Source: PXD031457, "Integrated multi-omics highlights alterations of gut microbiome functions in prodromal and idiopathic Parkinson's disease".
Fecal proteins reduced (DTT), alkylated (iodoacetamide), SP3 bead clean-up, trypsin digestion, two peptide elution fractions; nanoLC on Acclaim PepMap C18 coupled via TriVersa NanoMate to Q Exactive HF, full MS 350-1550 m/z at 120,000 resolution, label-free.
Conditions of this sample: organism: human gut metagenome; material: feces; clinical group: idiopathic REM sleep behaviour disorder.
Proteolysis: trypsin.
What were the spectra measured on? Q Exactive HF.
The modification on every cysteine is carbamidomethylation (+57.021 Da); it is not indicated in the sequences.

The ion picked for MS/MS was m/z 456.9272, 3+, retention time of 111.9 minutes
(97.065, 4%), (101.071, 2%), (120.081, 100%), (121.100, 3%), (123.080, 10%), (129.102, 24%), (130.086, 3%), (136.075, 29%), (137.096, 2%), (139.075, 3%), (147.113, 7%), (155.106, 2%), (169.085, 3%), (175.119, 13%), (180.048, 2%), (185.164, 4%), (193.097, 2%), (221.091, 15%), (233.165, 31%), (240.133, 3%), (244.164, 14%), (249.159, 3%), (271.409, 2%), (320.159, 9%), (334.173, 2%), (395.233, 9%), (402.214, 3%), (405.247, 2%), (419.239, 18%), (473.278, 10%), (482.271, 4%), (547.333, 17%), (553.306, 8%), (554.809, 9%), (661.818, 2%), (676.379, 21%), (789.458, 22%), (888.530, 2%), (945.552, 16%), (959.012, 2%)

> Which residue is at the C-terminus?
R, that is, arginine.

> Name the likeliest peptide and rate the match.
FIYGVLEKPFR
Certainty: 0.99

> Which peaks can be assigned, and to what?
[(120.081, "imm F"), (233.165, "a2"), (136.075, "imm Y"), (789.458, "y6"), (676.379, "y5"), (419.239, "y3"), (547.333, "y4"), (945.552, "y8"), (221.091, "internal YG"), (175.119, "y1"), (473.278, "y8++"), (320.159, "internal YGV"), (395.233, "y6++"), (554.809, "y9++"), (402.214, "y3-NH3"), (888.530, "y7"), (193.097, "internal YG-CO"), (334.173, "internal IYG")]

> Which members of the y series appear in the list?
y1, y3, y4, y5, y6, y7, y8 and y9.

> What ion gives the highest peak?
The peak at m/z 120.081 comes from imm F, that is, the immonium ion of phenylalanine.

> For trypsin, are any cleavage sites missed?
None were missed.

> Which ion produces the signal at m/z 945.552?
The peak at m/z 945.552 is the ion y8, which here means the last 8 residues (GVLEKPFR), charge 1+.